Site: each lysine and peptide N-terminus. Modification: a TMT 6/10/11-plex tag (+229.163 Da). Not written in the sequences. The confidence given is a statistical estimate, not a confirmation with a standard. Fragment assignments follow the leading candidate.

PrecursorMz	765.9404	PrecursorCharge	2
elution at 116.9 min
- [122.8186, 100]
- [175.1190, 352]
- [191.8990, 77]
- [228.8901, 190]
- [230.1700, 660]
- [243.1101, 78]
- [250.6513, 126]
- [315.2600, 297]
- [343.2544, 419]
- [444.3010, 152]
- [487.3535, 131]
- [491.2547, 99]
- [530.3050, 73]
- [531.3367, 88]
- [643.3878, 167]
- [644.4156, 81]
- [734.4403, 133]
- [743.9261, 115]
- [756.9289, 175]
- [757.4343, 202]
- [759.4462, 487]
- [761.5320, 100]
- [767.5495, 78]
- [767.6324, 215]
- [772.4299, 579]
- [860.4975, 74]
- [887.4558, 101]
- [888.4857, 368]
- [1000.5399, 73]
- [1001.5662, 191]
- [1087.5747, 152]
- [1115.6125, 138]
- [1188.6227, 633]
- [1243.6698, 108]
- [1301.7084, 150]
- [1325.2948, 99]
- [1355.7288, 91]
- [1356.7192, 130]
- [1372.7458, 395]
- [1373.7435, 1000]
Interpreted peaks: 175.1190 -> y(1), 230.1700 -> whole tag, 243.1101 -> int NQ, 315.2600 -> a(1), 343.2544 -> b(1), 444.3010 -> b(2), 530.3050 -> y(4), 531.3367 -> b(3), 643.3878 -> y(5), 644.4156 -> b(4), 756.9289 -> p-H2O++, 757.4343 -> p-H2O++ iso1, 759.4462 -> b(5), 772.4299 -> y(6), 887.4558 -> y(7), 888.4857 -> b(6), 1000.5399 -> y(8), 1001.5662 -> b(7), 1087.5747 -> y(9), 1115.6125 -> b(8), 1188.6227 -> y(10), 1243.6698 -> b(9)
Potential peptides:
1. ITSLDELNQIR - firm
Monoisotopic mass: 1529.8616 Da; Precursor error: +3.0 ppm; Share of listed intensity explained: 63%; Bonds covered: 10 of 10; Organism: Lacticaseibacillus rhamnosus

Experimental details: Species: Lacticaseibacillus rhamnosus. Recorded for this sample: strain: BS-Pro-8 (KCTC 15876BP); material: bacterial vesicles (extracellular vesicles and cell-derived vesicles, pooled); method: TMT 6-plex, nano-LC C18, Orbitrap Exploris 480; tmt channels: extracellular vesicles and cell-derived vesicles. For digestion, trypsin was used. Fragment ions were generated by HCD.